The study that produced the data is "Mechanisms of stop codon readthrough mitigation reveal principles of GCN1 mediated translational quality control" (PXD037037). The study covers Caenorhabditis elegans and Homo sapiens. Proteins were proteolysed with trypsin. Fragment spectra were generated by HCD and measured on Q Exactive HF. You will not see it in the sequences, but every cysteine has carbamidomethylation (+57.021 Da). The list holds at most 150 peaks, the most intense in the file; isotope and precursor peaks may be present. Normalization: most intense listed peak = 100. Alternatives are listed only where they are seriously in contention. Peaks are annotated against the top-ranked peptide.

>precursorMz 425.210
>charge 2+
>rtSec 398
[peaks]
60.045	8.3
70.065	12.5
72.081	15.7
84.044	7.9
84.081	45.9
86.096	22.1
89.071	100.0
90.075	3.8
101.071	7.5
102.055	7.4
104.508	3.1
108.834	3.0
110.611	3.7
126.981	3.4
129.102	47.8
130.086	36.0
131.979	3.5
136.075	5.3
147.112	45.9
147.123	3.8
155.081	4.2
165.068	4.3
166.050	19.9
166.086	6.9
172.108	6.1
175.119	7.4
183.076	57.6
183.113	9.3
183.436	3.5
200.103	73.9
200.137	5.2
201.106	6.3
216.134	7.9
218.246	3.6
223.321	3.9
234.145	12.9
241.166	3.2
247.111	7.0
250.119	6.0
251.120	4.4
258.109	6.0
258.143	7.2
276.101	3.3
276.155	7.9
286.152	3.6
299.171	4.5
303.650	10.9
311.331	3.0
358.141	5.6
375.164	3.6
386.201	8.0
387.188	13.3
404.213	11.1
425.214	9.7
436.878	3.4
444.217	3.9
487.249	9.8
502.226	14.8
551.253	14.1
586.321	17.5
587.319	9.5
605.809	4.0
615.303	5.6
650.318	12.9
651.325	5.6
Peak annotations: 147.112 y1 +K, 276.155 y2 +E, 404.213 y3 +Q, 551.253 y4 +M[+15.9949], 650.318 y5 +V, 200.103 b2 +AQ, 299.171 b3 +V, 129.102 y1-H2O, 130.086 y1-NH3, 258.143 y2-H2O, 386.201 y3-H2O, 387.188 y3-NH3, 487.249 y4-CH4SO, 586.321 y5-CH4SO, 183.076 b2-NH3, 172.108 a2, 72.081 imm(V), 84.044 imm(E-H2O), 84.081 imm(K-NH3), 101.071 imm(Q), 102.055 imm(E), 201.106 b2 isotope, 587.319 y5-CH4SO isotope, 651.325 y5 isotope
Candidate: AQVM[+15.9949]QEK [0.99]
Monoisotopic mass: 848.4062 Da
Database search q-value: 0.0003
Taxon: Homo sapiens
Measured neutral mass: 848.405 Da